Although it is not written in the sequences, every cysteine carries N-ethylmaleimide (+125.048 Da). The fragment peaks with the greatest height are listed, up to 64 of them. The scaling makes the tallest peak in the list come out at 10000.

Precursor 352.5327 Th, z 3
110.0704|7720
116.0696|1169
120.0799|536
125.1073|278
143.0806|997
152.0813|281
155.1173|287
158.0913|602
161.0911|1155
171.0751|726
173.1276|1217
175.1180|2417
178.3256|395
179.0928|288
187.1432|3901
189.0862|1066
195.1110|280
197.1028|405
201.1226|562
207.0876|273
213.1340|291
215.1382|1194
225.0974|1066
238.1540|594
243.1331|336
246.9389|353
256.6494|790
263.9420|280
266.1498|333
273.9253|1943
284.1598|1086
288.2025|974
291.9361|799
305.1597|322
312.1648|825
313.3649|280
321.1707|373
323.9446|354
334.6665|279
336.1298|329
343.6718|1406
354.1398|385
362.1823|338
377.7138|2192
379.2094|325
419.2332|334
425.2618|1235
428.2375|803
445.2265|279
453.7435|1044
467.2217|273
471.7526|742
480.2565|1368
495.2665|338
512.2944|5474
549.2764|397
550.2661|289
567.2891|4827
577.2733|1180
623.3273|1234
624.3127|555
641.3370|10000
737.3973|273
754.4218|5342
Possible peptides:
* LSTLESHLR (secure)
Mass error: -0.8 ppm
Intensity explained: 72%
Cleavages seen: 8 of 8
Stretches of unproven order: none
Explained peaks:
110.0704|7720 imm. H
116.0696|1169 ?
120.0799|536 ?
125.1073|278 ?
143.0806|997 ?
152.0813|281 ?
155.1173|287 ?
158.0913|602 y1-NH3
161.0911|1155 internal ST-CO
171.0751|726 internal ST-H2O
173.1276|1217 a2
175.1180|2417 y1
178.3256|395 ?
179.0928|288 ?
187.1432|3901 internal TL-CO
189.0862|1066 internal ST
195.1110|280 ?
197.1028|405 internal SH-CO
201.1226|562 b2
207.0876|273 internal SH-H2O
213.1340|291 y3^2
215.1382|1194 internal TL
225.0974|1066 internal SH
238.1540|594 ?
243.1331|336 internal LE
246.9389|353 ?
256.6494|790 y4^2
263.9420|280 ?
266.1498|333 ?
273.9253|1943 ?
284.1598|1086 b3-H2O
288.2025|974 y2
291.9361|799 ?
305.1597|322 ?
312.1648|825 y5-H2O^2
313.3649|280 ?
321.1707|373 y5^2
323.9446|354 ?
334.6665|279 ?
336.1298|329 internal ESH-H2O
343.6718|1406 ?
354.1398|385 internal ESH
362.1823|338 ?
377.7138|2192 y6^2
379.2094|325 ?
419.2332|334 y7-H2O^2
425.2618|1235 y3
428.2375|803 y7^2
445.2265|279 ?
453.7435|1044 ?
467.2217|273 internal LESH
471.7526|742 y8^2
480.2565|1368 ?
495.2665|338 y4-NH3
512.2944|5474 y4
549.2764|397 ?
550.2661|289 ?
567.2891|4827 ?
577.2733|1180 ?
623.3273|1234 y5-H2O
624.3127|555 y5-NH3
641.3370|10000 y5
737.3973|273 y6-NH3
754.4218|5342 y6

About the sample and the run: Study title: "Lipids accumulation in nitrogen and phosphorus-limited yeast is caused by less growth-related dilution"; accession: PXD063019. The study's record names Yarrowia lipolytica and Rhodotorula toruloides. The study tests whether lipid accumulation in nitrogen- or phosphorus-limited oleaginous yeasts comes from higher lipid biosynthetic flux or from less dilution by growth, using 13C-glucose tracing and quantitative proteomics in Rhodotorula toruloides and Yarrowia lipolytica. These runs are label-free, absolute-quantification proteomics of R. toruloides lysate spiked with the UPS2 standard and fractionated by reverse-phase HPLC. The sample: strain: IFO0880; material: cells; method: label-free data-dependent acquisition, Orbitrap Fusion Lumos. Protease: trypsin. Note that fragmentation was by HCD.